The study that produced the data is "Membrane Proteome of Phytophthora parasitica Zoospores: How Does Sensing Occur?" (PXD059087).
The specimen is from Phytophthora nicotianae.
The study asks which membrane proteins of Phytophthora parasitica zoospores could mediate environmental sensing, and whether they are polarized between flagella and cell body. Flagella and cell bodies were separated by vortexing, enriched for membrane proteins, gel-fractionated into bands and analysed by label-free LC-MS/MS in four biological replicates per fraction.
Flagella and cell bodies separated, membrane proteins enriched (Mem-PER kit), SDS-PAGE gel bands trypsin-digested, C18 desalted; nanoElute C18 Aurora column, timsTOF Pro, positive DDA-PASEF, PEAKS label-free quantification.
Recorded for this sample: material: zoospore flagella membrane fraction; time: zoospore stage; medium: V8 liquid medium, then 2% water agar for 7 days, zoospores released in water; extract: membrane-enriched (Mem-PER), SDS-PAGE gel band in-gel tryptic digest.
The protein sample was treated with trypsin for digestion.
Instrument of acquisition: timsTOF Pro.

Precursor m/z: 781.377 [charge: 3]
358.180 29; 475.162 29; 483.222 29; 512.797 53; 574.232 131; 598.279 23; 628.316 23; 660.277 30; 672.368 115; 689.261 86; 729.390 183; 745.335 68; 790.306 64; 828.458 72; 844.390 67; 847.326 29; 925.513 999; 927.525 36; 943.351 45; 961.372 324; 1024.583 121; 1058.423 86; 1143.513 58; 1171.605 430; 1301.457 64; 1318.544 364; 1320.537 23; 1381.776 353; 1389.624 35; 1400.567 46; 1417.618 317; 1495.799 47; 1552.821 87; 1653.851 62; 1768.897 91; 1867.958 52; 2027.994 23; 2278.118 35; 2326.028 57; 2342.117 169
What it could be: {"GQEC(cam)VDTGNPIM(ox)VPVGPETLGR": 0.99}
Matched intensity: 82%
Bond coverage: 14 of 21
Source protein: ATP synthase subunit beta (AM587_10013144, W2GK80)
Position in protein: 90-111
Measured neutral mass: 2341.109 Da
Annotated peaks:
358.180 29 <PIM(ox) internal>; 475.162 29 <b4>; 483.222 29 <?>; 512.797 53 <y10^2>; 574.232 131 <b5>; 598.279 23 <?>; 628.316 23 <?>; 660.277 30 <?>; 672.368 115 <y6>; 689.261 86 <b6>; 729.390 183 <y7>; 745.335 68 <?>; 790.306 64 <b7>; 828.458 72 <y8>; 844.390 67 <?>; 847.326 29 <b8>; 925.513 999 <y9>; 927.525 36 <?>; 943.351 45 <b9-18>; 961.372 324 <b9>; 1024.583 121 <y10>; 1058.423 86 <b10>; 1143.513 58 <?>; 1171.605 430 <y11>; 1301.457 64 <?>; 1318.544 364 <b12>; 1320.537 23 <?>; 1381.776 353 <?>; 1389.624 35 <a13>; 1400.567 46 <?>; 1417.618 317 <b13>; 1495.799 47 <y14>; 1552.821 87 <y15>; 1653.851 62 <y16>; 1768.897 91 <y17>; 1867.958 52 <y18>; 2027.994 23 <y19>; 2278.118 35 <?>; 2326.028 57 <?>; 2342.117 169 <precursor>